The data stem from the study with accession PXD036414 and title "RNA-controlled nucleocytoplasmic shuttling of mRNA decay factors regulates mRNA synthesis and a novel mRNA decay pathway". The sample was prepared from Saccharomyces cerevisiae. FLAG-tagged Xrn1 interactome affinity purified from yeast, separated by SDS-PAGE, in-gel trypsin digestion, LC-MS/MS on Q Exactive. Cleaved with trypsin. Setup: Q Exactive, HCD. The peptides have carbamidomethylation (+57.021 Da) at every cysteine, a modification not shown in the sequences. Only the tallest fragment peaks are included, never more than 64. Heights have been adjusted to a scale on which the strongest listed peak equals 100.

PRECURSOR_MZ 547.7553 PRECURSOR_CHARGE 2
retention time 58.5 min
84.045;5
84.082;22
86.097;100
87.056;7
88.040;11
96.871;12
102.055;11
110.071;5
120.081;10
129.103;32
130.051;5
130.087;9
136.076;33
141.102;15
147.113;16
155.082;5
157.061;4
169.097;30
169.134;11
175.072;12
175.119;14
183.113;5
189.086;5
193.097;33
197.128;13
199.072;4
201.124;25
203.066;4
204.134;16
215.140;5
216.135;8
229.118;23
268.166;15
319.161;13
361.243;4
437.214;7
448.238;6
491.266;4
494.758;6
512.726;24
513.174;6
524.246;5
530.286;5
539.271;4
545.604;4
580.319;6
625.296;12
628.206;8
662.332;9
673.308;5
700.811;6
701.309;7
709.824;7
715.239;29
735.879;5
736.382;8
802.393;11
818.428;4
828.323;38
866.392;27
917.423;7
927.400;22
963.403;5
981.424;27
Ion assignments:
84.082 → imm. K-NH3
86.097 → imm. L/I
88.040 → imm. D
129.103 → y_1-H2O
130.087 → y_1-NH3
147.113 → y_1
201.124 → a_2
229.118 → b_2
448.238 → y_4
530.286 → y_5-NH3
662.332 → y_6
802.393 → y_8-CH4SO
866.392 → y_8
917.423 → y_9-CH4SO
963.403 → y_9-H2O
981.424 → y_9
Proposed peptide: IDGM(+15.99)DVDSVK (0.99)
Molecular formula: C44H75N11O19S | Calculated mass: 1093.4961 Da | Error: -0.1 ppm | Share of listed intensity explained: 39% | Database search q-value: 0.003 | Source protein: DNA-directed RNA polymerase III subunit RPC3 (RPC82, P32349) | Protein positions: 83-92 | Observed mass: 1093.496 Da | Order not shown by the fragments: G3-M4, D5-V6, D7-V9